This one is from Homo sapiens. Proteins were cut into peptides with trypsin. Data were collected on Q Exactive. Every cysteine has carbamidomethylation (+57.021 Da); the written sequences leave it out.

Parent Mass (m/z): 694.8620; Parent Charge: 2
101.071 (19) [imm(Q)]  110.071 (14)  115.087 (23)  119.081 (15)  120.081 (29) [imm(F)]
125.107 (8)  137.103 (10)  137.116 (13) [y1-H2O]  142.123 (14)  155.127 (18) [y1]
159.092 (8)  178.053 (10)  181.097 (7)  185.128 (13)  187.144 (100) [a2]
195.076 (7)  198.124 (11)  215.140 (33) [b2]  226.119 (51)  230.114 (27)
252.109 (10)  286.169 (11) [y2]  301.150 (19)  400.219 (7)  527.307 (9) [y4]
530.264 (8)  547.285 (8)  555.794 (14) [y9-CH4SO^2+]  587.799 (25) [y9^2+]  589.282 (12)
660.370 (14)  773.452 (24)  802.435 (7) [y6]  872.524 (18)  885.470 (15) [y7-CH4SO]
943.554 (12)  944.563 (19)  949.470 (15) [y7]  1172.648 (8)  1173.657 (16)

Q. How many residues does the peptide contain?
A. The peptide is 11 residues long.

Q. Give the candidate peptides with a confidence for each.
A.
1) LTPQM(+15.99)FQQLMK(+8.01)	99%

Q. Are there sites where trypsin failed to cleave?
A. Missed cleavages: none.